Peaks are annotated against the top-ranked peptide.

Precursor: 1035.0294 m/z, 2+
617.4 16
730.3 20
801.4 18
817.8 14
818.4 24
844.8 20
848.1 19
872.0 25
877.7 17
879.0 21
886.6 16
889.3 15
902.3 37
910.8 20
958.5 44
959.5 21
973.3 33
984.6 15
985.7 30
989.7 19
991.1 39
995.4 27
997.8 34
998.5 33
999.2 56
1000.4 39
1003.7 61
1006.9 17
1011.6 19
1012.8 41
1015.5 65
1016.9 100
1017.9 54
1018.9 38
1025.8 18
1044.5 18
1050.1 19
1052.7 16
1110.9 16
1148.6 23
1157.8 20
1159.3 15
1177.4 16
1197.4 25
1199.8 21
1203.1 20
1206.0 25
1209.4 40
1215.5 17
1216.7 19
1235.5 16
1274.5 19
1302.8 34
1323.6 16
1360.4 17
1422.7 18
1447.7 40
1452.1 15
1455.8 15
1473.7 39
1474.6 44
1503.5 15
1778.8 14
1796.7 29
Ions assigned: 617.4 [y5], 730.3 [y6], 801.4 [y7], 886.6 [y20^2+], 902.3 [y8], 973.3 [y9], 985.7 [y22^2+], 1025.8 [precursor-H2O^2+], 1044.5 [y10], 1215.5 [y12], 1302.8 [y13], 1473.7 [y16], 1474.6 [y16 isotope]
Peptide: VPTGAGLGGGSGNAATALWAANR (99%)
Elemental formula: C88H141N29O29
Explained intensity: 20%
Bonds covered: 11 of 22
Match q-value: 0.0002
Organism: Ceratopteris richardii
Precursor neutral mass: 2068.044 Da

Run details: Organism: Ceratopteris richardii. The sample: run type: fraction series; material: frond extract; extract: native extract, size exclusion chromatography. The proteins were cleaved with trypsin. Acquisition was done on Orbitrap Fusion. Fragments were measured at unit resolution, so match them within 0.5 m/z.